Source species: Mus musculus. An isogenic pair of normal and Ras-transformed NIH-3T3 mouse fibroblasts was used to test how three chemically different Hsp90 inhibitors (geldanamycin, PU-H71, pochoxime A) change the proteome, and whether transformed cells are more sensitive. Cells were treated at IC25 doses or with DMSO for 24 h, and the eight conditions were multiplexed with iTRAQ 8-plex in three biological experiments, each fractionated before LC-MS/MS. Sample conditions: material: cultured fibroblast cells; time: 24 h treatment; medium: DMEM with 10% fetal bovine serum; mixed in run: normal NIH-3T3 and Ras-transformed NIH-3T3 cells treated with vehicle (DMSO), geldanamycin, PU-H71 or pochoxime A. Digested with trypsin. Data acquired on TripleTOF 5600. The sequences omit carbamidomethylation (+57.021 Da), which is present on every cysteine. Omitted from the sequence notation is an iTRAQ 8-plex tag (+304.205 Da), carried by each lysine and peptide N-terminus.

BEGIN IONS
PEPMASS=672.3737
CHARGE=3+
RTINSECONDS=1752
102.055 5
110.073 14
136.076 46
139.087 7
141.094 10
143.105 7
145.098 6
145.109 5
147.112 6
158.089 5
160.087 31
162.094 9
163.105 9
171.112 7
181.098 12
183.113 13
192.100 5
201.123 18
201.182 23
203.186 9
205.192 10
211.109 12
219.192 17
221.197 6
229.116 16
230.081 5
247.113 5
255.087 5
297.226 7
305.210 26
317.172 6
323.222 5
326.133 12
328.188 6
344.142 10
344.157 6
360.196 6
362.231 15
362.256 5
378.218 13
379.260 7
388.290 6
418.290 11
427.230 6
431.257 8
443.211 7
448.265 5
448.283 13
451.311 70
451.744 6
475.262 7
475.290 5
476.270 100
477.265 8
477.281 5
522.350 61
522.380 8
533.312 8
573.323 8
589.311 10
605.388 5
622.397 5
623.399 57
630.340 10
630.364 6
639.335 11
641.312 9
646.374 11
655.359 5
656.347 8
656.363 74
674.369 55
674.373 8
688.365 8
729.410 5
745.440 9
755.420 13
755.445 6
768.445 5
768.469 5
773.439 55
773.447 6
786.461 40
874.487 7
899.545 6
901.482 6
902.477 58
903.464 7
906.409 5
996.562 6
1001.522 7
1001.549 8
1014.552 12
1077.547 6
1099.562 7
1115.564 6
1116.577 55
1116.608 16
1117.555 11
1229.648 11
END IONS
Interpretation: GNPTVEVDLYTAK
Est. probability: 0.99
Mass error: -10.1 ppm
Bonds covered: 12 of 12
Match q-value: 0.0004
Neutral mass: 2014.099 Da
Order taken from the database: none
What each peak is: 476.270 b2, 656.363 b4-18, 451.311 y1, 522.350 y2, 902.477 b6, 623.399 y3, 1116.577 b8, 136.076 immonium Y, 786.461 y4, 305.210 whole tag, 201.123 internal TV, 229.116 internal VE, 362.231 b1, 755.420 b5-18, 448.283 a2, 183.113 internal TV-18, 326.133 internal EVD-18, 646.374 a4, 1229.648 b9, 344.142 internal EVD, 745.440 a5, 641.312 internal PTVEVD, 573.323 b3, 674.373 b4, 1001.549 b7, 443.211 internal VEVD, 1099.562 b8-17, 874.487 a6, 899.545 y5, 773.447 b5, 996.562 y6-18, 768.445 y4-18, 605.388 y3-18, 102.055 immonium E